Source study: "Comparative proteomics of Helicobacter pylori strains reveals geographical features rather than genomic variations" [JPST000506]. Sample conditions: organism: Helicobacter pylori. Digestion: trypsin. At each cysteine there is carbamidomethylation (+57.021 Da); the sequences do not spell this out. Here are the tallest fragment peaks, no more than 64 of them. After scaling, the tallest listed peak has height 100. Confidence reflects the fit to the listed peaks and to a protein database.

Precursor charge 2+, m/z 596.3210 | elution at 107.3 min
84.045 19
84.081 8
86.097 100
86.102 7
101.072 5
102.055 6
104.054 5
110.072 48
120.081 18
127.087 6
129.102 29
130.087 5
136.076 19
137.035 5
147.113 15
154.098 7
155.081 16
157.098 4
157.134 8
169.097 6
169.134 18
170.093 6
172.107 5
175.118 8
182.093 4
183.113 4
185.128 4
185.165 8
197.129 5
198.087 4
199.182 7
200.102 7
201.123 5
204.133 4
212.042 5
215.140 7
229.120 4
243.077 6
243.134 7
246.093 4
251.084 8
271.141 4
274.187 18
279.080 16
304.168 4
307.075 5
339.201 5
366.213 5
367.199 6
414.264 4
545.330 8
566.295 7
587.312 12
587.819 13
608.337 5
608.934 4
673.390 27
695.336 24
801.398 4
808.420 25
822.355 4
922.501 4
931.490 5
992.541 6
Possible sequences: {"QAALIEYEVR": "99%"}
Mass error: -1.8 ppm
Intensity explained: 49%
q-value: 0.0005
Source protein: FKBP-type peptidyl-prolyl cis-trans isomerase SlyD (slyD, O25748)
Protein's organism: Helicobacter pylori
Neutral mass: 1190.627 Da
Assignments: 84.05: immonium E-H2O, 86.10: immonium L/I, 101.07: a1, 102.06: immonium E, 136.08: immonium Y, 157.13: int. AL-CO, 172.11: a2, 175.12: y1, 182.09: b2-H2O, 185.13: int. AL, 200.10: b2, 201.12: int. EV-CO, 215.14: int. IE-CO, 229.12: int. EV, 243.13: int. IE, 271.14: b3, 274.19: y2, 366.21: b4-H2O, 367.20: b4-NH3, 566.30: y4, 587.31: p-H2O^2, 587.82: p-H2O^2+i, 608.34: b6-H2O, 695.34: y5, 808.42: y6, 992.54: y8